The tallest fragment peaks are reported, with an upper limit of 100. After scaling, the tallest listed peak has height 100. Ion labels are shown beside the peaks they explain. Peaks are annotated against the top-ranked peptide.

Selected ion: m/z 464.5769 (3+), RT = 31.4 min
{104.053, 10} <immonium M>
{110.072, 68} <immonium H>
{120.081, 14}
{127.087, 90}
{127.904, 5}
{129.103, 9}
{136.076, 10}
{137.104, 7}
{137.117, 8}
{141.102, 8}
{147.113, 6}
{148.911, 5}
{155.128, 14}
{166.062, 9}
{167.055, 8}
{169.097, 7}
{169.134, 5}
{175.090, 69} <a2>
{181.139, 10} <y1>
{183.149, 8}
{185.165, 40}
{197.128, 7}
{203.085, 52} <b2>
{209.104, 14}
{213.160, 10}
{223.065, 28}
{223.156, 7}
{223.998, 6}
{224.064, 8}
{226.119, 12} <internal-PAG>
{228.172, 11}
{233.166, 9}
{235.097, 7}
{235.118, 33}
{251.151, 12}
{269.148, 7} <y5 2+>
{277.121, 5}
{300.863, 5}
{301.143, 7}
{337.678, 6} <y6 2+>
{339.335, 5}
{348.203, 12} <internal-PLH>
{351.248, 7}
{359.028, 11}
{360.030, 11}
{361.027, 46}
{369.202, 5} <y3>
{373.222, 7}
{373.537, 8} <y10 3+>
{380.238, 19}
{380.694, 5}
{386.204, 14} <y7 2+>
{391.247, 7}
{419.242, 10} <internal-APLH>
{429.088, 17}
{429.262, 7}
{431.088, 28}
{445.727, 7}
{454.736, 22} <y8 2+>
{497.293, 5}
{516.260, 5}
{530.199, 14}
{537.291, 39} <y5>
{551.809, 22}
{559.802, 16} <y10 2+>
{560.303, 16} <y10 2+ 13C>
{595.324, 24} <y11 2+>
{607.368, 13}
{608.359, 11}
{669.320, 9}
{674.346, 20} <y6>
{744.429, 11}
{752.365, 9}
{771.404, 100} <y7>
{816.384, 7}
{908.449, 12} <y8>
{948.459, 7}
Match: AMAPLHPHPAGMR(+6)
Assignment confidence: almost certain, 99%
Mods: a heavy SILAC label on R13 | Calculated mass: 1390.7058 Da | Precursor mass error: +2.2 ppm | Bond coverage: 8 of 12 | Organism: Homo sapiens | Residues whose order the peaks leave open: A1-M2, P4-L5, P9-A10, G11-M12

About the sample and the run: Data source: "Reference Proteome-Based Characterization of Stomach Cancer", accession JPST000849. The analysed material came from Homo sapiens. Recorded for this sample: strain: SNU-1; material: cells; health: stomach cancer; fraction: fraction 7. The digesting enzyme was trypsin. Instrument used: Q Exactive. Fragmentation used: HCD.